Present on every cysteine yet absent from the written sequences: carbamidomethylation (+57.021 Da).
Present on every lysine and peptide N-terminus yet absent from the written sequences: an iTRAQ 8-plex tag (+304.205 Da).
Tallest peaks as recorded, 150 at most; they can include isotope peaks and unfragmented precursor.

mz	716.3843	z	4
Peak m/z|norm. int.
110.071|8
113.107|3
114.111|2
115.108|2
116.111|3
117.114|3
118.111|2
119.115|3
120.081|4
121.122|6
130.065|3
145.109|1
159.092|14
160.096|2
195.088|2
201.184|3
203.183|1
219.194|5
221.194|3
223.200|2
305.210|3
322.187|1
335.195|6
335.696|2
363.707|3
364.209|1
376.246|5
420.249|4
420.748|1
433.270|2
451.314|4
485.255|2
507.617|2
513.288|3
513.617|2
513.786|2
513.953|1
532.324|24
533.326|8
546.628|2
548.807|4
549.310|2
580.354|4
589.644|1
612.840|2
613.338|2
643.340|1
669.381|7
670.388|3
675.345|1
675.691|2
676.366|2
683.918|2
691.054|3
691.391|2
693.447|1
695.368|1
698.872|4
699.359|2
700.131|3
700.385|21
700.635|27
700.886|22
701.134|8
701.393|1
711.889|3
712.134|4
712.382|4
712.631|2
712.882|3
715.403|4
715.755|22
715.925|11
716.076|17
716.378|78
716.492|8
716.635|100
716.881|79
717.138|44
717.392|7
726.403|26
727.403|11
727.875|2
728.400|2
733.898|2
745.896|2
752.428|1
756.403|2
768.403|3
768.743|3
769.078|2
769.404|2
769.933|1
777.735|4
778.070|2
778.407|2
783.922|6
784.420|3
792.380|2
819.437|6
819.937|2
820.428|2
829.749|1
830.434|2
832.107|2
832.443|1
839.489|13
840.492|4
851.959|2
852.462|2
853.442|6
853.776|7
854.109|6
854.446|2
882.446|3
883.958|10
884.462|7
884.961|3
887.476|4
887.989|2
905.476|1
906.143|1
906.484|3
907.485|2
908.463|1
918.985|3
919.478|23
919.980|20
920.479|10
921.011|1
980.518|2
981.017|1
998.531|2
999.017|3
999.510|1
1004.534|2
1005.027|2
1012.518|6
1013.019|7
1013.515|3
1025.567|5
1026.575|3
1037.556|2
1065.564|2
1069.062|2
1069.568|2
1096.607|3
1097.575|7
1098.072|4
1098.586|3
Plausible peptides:
1. AGPM(ox)N(deam)KGDGIAEAWLGHPIFR (prob. 90%)
2. AGP(ox)MN(deam)KGDGIAEAWLGHPIFR (prob. 5%)
Mods: oxidation on M4 and deamidation on N5 | Formula: C115[13C]14H200N34[15N]2O35S | Calculated monoisotopic mass: 2861.5108 Da | Mass error: -0.9 ppm | Backbone bonds with an ion: 14 of 20 | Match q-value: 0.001 | Protein match: Photosystem II CP47 reaction center protein (psbB, A0A6B9XNA4) | Location: 327-347 | Neutral mass: 2861.508 Da
Assigned peaks (top candidate): H immonium at 110.071; tag reporter at 113.107; tag reporter at 114.111; tag reporter at 115.108; tag reporter at 116.111; tag reporter at 117.114; tag reporter at 118.111; tag reporter at 119.115; tag reporter at 121.122; W immonium at 159.092; W immonium 13C at 160.096; int GH at 195.088; cleaved tag at 305.210; y2 at 322.187; y5++ at 335.195; y5++ 13C at 335.696; y6++ at 363.707; y6++ 13C at 364.209; b1 at 376.246; y7++ at 420.249; y7++ 13C at 420.748; b2 at 433.270; y8++ at 513.288; y8++ 13C at 513.786; y4 at 532.324; y4 13C at 533.326; y9++ at 548.807; y9++ 13C at 549.310; b6++ at 612.840; y10++ at 613.338; y5 at 669.381; y5 13C at 670.388; y16+++ at 691.054; y16+++ 13C at 691.391; int M(ox)N(deam)K at 695.368; b8++ at 698.872; prec-CH4SO++++ at 700.385; prec-CH4SO++++ 13C at 700.635; prec-CH4SO++++ 13C2 at 700.886; prec-CH4SO++++ 13C3 at 701.134; prec-H2O++++ at 711.889; prec-NH3++++ at 712.134; prec-NH3++++ 13C at 712.382; prec-NH3++++ 13C2 at 712.631; prec-NH3++++ 13C3 at 712.882; y6 at 726.403; y6 13C at 727.403; y6 13C2 at 728.400; y13++ at 733.898; b17+++ at 777.735; b17+++ 13C at 778.070; b17+++ 13C2 at 778.407; b10++ at 783.922; b10++ 13C at 784.420; b5 at 792.380; b11++ at 819.437; b11++ 13C at 819.937; y20+++ at 829.749; y7 at 839.489; y7 13C at 840.492; b12++ at 883.958; b12++ 13C at 884.462; b12++ 13C2 at 884.961; b13++ at 919.478; b13++ 13C at 919.980; b13++ 13C2 at 920.479; b14++ at 1012.518; b14++ 13C at 1013.019; b14++ 13C2 at 1013.515; y8 at 1025.567; y8 13C at 1026.575; b15++ at 1069.062; b15++ 13C at 1069.568; y9 at 1096.607; b16++ at 1097.575; b16++ 13C at 1098.072

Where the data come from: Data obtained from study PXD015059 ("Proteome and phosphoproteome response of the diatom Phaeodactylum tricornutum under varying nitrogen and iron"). organism=Phaeodactylum tricornutum. Conditions of this sample: material: cells. Digestion enzyme: trypsin. Spectra from LTQ Orbitrap Velos.